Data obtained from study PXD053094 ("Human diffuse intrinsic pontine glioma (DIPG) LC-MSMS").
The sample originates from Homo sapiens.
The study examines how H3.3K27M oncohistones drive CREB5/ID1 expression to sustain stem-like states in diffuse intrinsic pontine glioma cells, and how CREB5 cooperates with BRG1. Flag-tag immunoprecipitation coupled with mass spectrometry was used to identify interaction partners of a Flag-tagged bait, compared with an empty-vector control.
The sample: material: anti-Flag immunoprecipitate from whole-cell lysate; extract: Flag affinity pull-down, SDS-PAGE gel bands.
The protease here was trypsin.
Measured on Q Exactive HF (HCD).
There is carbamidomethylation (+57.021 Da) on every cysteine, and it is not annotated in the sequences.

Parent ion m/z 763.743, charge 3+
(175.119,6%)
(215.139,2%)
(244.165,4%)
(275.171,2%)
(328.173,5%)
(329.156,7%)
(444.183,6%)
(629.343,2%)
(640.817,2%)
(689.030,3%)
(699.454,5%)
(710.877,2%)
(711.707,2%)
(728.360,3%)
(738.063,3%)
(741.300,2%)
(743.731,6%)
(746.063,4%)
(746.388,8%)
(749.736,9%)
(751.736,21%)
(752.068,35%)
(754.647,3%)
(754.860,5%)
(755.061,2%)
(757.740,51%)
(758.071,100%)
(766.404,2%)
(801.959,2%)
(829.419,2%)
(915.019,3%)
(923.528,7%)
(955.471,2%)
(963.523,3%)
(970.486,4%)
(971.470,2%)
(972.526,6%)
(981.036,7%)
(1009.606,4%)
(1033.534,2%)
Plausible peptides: {"RGDDSRPGPWRPLVKPGGWR": "fairly high"}
PTMs: none
Elemental formula: C102H157N35O26
Theoretical neutral mass: 2288.2039 Da
Cleavages seen: 6 of 19
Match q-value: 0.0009
Protein match: Eukaryotic translation initiation factor 3 subunit A (EIF3A, Q14152)
Annotation: 175.119 is y1+; 329.156 is b3+; 444.183 is b4+; 640.817 is b11++; 711.707 is y19+++; 757.740 is parent-H2O+++; 758.071 is parent-NH3+++; 801.959 is y14++; 915.019 is y16-NH3++; 923.528 is y16++; 972.526 is y17-NH3++; 981.036 is y17++; 1009.606 is y9+